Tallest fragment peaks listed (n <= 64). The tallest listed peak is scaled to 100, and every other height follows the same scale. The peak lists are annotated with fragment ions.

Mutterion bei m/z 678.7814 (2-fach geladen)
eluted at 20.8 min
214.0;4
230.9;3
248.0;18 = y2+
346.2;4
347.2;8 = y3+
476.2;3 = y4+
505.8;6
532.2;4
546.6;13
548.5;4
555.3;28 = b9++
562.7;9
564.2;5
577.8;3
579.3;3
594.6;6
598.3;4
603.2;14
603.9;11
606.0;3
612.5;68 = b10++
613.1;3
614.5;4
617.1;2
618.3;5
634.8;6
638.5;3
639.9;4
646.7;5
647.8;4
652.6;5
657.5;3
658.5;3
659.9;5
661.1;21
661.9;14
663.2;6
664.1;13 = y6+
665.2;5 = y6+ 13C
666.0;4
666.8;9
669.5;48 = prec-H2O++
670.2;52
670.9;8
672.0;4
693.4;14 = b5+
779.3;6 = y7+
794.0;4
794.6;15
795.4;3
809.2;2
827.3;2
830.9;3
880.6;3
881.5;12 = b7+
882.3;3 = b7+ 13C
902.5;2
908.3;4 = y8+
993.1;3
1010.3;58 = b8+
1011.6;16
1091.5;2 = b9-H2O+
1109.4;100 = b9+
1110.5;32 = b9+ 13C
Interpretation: YREEDTSEVND, probability 99%
Mods: none; Formula: C54H81N15O26; Intensity explained: 57%; Cleavages seen: 7 of 10; Protein's organism: Homo sapiens; Precursor neutral mass: 1355.548 Da; Cleavage: one end was not made by the enzyme; Order taken from the database: Y1-E3, T6-S7

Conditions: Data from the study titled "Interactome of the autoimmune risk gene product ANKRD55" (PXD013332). The sample originates from Homo sapiens. Sample conditions: strain: HEK293; material: cells; genotype: overexpression of FLAG-ANKRD55 isoform 001; extract: total protein extract, FLAG immunoprecipitate; method: nanoLC-MS/MS, LTQ Orbitrap XL, DDA CID. Proteins were subjected to digestion with trypsin. The fragmentation method was CID. Low-resolution MS/MS; allow 0.5 m/z on fragment masses.